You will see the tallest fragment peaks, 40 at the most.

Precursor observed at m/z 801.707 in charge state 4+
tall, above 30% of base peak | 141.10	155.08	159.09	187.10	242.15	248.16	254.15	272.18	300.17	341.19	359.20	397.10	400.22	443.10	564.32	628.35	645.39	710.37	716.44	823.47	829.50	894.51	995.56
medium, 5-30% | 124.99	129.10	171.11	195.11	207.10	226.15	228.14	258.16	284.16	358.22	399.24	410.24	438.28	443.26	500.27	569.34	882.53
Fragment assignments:
248.16 y2
645.39 y6
716.44 y7
829.50 y8
300.17 b2
399.24 b3
359.20 y3-NH3
628.35 y6-NH3
272.18 a2
254.15 int PGV
400.22 int SAQL
159.09 imm W
Candidate: IWVLTPGIGKEGALAPGVISESAQLAGLVQTK, possible, 60%

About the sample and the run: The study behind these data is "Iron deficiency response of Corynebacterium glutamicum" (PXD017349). The sample was prepared from Corynebacterium glutamicum ATCC 13032. Cells disrupted by bead beating; soluble proteins digested in solution with trypsin; ultrafiltered through a 10 kDa filter; nanoLC-MS/MS shotgun (DDA) and SWATH-MS on a TripleTOF 6600. The sample: strain: ATCC 13032; genotype: wild type; material: cells; medium: glucose minimal medium; time: late exponential phase; treatment: regular iron; dose: 36 µM iron. Peptides were generated by digestion with trypsin. Spectrometer: TripleTOF 6600.